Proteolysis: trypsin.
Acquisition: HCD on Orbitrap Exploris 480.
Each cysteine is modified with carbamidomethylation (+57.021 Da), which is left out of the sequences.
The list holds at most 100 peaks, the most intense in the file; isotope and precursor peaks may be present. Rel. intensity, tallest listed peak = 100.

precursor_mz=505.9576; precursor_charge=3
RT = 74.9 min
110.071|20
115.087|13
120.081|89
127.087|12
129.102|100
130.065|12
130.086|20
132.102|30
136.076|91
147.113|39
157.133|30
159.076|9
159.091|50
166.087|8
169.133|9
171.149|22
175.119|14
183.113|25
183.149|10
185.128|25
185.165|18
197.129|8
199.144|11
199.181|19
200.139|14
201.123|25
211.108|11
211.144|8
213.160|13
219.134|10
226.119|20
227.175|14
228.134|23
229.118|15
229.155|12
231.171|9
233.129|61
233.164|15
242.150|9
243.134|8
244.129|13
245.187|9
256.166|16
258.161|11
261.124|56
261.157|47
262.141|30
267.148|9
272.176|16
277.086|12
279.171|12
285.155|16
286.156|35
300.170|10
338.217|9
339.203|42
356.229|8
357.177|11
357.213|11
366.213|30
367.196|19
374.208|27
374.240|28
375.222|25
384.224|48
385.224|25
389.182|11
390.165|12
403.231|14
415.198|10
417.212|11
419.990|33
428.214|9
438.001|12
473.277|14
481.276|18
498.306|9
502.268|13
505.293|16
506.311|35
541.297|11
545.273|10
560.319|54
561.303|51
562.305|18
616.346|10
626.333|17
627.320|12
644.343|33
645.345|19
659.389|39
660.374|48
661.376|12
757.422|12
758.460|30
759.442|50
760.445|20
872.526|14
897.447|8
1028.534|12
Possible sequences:
1. QVGVPYIVVWLN[+0.9840]K (35%)
Measured neutral mass: 1514.851 Da
Identified fragments: y1-H2O at 129.10, imm(Y) at 136.08, y4 at 561.30, y6 at 759.44, imm(W) at 159.09, b4 at 384.22, y5 at 660.37, y1 at 147.11, b6 at 644.34, b4-H2O at 366.21, y2 at 262.14, internal-PYI at 374.21, internal-VVW at 385.22, y3 at 375.22, b2 at 228.13, y1-NH3 at 130.09, y6 iso1 at 760.45, b6 iso1 at 645.35, b4-NH3 at 367.20, b5 at 481.28, y4 iso1 at 562.31, b6-H2O at 626.33, b3 at 285.16, internal-VGV at 256.17, a2 at 200.14, internal-VPYI at 473.28, y7 at 872.53, y2-H2O at 244.13, b7 at 757.42, y5 iso1 at 661.38, b6-NH3 at 627.32, y3-H2O at 357.21, internal-GVPY at 417.21, b2-NH3 at 211.11, internal-WLN[+0.9840] at 415.20, a6 at 616.35, internal-IVVW at 498.31, b3-H2O at 267.15, a4 at 356.23